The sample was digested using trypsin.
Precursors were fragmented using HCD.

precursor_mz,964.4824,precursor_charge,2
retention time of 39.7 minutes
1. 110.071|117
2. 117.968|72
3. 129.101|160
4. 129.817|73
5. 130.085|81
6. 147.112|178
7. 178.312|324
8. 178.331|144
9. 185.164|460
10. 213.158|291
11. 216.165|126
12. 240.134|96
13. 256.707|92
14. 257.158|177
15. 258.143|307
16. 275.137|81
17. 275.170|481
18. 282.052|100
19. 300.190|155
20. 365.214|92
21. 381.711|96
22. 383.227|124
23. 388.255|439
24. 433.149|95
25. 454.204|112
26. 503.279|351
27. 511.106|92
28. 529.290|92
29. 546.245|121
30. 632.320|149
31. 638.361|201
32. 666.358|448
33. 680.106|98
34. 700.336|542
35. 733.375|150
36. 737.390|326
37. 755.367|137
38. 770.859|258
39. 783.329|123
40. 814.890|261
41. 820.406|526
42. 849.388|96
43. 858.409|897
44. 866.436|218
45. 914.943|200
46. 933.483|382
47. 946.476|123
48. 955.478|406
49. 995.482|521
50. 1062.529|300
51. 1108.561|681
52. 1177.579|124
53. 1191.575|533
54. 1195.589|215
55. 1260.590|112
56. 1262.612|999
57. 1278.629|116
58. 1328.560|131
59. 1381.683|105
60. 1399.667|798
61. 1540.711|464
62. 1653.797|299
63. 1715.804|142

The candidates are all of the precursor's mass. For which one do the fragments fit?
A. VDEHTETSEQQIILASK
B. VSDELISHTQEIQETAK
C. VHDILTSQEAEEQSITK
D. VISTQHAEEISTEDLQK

Candidate D, VISTQHAEEISTEDLQK.

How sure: very strong, 99%
Fragment matches: H immonium = 110.071; y1-18 = 129.101; y1-17 = 130.085; y1 = 147.112; a2 = 185.164; b2 = 213.158; y2-18 = 257.158; y2-17 = 258.143; y2 = 275.170; b3 = 300.190; b4-18 = 383.227; y3 = 388.255; internal STQH = 454.204; y4 = 503.279; b5 = 529.290; y5 = 632.320; a6 = 638.361; b6 = 666.358; y12^2 = 700.336; y6 = 733.375; b7 = 737.390; y13-18^2 = 755.367; b14^2 = 770.859; y14^2 = 814.890; y7 = 820.406; y15-18^2 = 849.388; y15^2 = 858.409; b8 = 866.436; y16^2 = 914.943; y8 = 933.483; p-18^2 = 955.478; b9 = 995.482; y9 = 1062.529; b10 = 1108.561; b11-18 = 1177.579; y10 = 1191.575; b11 = 1195.589; y11 = 1262.612; b12-18 = 1278.629; y12 = 1399.667; b14 = 1540.711; b15 = 1653.797; y15 = 1715.804